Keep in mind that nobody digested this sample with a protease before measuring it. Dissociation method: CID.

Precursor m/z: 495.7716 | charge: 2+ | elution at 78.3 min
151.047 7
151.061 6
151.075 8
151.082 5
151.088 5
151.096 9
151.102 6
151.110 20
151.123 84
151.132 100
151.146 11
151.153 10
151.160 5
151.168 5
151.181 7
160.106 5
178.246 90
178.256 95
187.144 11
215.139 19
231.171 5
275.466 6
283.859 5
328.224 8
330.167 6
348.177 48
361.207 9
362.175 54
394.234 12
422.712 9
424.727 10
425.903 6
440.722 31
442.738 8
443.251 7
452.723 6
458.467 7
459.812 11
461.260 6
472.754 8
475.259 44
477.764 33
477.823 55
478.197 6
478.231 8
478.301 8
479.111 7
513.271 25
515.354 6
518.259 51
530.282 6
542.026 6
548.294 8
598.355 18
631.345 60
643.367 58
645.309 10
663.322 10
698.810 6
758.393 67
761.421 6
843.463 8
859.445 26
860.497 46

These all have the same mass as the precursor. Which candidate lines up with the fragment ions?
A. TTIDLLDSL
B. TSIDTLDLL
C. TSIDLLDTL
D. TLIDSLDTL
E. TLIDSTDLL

D
Count of matched b and y ions: 1 for A, 1 for B, 6 for C, 11 for D and 8 for E.

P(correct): 0.99
Peak annotations: 187.144 (a2); 215.139 (b2); 328.224 (b3); 330.167 (y3-H2O); 348.177 (y3); 443.251 (b4); 461.260 (y4); 530.282 (b5); 548.294 (y5); 643.367 (b6); 645.309 (y6-H2O); 663.322 (y6); 758.393 (b7); 859.445 (b8)
Looks chimeric with: ALADFLPVM(ox) (2+), giving 362.175 (y3); 475.259 (y4); 518.259 (b5); 631.345 (b6)